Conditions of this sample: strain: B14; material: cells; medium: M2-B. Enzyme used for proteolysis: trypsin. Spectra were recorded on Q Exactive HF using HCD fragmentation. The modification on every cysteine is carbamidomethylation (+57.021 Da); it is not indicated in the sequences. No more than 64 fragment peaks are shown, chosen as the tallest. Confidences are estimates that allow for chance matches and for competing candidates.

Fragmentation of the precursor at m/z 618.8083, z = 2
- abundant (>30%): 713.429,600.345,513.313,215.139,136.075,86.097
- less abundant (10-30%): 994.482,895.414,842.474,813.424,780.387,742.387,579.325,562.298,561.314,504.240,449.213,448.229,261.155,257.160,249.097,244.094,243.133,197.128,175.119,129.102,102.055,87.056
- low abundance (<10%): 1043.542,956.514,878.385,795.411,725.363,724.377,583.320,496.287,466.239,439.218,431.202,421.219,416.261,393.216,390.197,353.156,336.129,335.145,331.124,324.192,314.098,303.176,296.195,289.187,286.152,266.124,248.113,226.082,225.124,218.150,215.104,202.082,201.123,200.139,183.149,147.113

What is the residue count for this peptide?
Number of residues: 10.

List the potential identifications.
#1 ELVDYLNENK, secure, 99%

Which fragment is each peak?
86.097: immonium L/I | 87.056: immonium N | 102.055: a1 | 129.102: y1-H2O | 136.075: immonium Y | 147.113: y1 | 215.139: a2 | 225.124: b2-H2O | 243.133: b2 | 261.155: y2 | 324.192: b3-H2O | 390.197: y3 | 439.218: b4-H2O | 504.240: y4 | 780.387: y6 | 878.385: y7-NH3 | 895.414: y7 | 994.482: y8
Probably mixed in: QHSIIYASNELSPIQR, charge 3, m/z 619.33; its peaks: 175.119: y1 | 266.124: b2 | 303.176: y2 | 353.156: b3 | 416.261: y3 | 466.239: b4 | 513.313: y4 | 579.325: b5 | 600.345: y5 | 713.429: y6 | 742.387: b6 | 813.424: b7 | 842.474: y7 | 956.514: y8 | 1043.542: y9